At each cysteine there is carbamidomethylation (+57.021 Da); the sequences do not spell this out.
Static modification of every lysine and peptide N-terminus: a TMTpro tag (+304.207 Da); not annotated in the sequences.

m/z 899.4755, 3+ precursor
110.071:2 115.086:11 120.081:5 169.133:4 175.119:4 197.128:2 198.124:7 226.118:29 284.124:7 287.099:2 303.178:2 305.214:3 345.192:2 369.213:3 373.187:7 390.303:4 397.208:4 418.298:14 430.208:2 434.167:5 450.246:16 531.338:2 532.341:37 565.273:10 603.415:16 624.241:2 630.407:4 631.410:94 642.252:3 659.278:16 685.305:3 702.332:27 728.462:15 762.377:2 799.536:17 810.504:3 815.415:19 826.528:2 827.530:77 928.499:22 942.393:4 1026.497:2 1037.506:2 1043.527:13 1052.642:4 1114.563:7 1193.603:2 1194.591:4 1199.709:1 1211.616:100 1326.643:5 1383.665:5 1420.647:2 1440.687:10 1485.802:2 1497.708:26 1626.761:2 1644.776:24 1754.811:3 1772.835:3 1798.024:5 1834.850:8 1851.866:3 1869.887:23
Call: INVPVPQFGGGDPADIIHDFQR (prob. 99%)
Modified residues: only the fixed ones | Elemental formula: C116[13C]7H187N31[15N]2O35 | Calculated monoisotopic mass: 2695.4043 Da | Mass error: +0.1 ppm | Matched intensity: 91% | Backbone bonds with an ion: 21 of 21 | Species: Rattus norvegicus | Precursor neutral mass: 2695.405 Da
Matched peaks:
110.071 2 imm(H)
115.086 11 unknown
120.081 5 imm(F)
169.133 4 int. VP-CO
175.119 4 y1
197.128 2 int. VP
198.124 7 int. PQ-CO
226.118 29 int. PQ
284.124 7 int. DPA
287.099 2 int. GGGD
303.178 2 y2
305.214 3 cleaved tag
345.192 2 unknown
369.213 3 unknown
373.187 7 int. PQF
390.303 4 a1
397.208 4 int. PADI
418.298 14 b1
430.208 2 int. PQFG
434.167 5 unknown
450.246 16 y3
531.338 2 unknown
532.341 37 b2
565.273 10 y4
603.415 16 a3
624.241 2 unknown
630.407 4 unknown
631.410 94 b3
642.252 3 unknown
659.278 16 unknown
685.305 3 y5-NH3
702.332 27 y5
728.462 15 b4
762.377 2 unknown
799.536 17 a5
810.504 3 b5-NH3
815.415 19 y6
826.528 2 unknown
827.530 77 b5
928.499 22 y7
942.393 4 unknown
1026.497 2 y8-NH3
1037.506 2 unknown
1043.527 13 y8
1052.642 4 b7
1114.563 7 y9
1193.603 2 y10-H2O
1194.591 4 y10-NH3
1199.709 1 b8
1211.616 100 y10
1326.643 5 y11
1383.665 5 y12
1420.647 2 unknown
1440.687 10 y13
1485.802 2 b12
1497.708 26 y14
1626.761 2 y15-H2O
1644.776 24 y15
1754.811 3 y16-H2O
1772.835 3 y16
1798.024 5 unknown
1834.850 8 unknown
1851.866 3 y17-H2O
1869.887 23 y17

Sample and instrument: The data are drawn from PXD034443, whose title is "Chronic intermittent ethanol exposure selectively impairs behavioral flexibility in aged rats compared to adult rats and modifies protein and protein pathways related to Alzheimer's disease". Organism of origin: Rattus norvegicus. Sample conditions: material: hippocampus; time: young adult (8 weeks old at start); tmt mix: ethanol gavage and water gavage rats; fraction: 5. Peptides were generated by digestion with trypsin. These spectra were measured on Q Exactive HF.